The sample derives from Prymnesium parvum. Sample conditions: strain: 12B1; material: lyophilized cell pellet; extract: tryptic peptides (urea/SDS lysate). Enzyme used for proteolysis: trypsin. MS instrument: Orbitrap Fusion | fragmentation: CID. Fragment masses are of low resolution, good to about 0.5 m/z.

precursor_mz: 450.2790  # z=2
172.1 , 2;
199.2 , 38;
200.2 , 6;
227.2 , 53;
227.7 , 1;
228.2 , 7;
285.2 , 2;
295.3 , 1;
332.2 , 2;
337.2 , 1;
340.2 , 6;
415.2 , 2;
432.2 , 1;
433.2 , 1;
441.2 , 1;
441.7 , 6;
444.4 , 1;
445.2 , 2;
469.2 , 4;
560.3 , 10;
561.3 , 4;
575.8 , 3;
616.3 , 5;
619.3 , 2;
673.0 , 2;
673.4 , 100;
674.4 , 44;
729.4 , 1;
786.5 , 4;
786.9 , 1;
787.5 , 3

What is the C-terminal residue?
K (lysine).

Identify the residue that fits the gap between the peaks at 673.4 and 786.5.
Delta = 113.1; match: leucine or isoleucine (L/I) (residue mass 113.1).

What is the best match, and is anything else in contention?
ILLDLNAK (prob. 0.99)

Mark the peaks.
199.2 a2 | 227.2 b2 | 332.2 y3 | 340.2 b3 | 445.2 y4 | 560.3 y5 | 561.3 y5 M+1 | 673.4 y6 | 674.4 y6 M+1 | 786.5 y7

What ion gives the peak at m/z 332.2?
Peak at m/z 332.2, assigned y3: the last 3 residues (NAK), charge 1+.

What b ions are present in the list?
b2 and b3.

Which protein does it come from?
SAM domain-containing protein (AB1Y20_010210, A0AB34K6Q6), residues 426 to 433.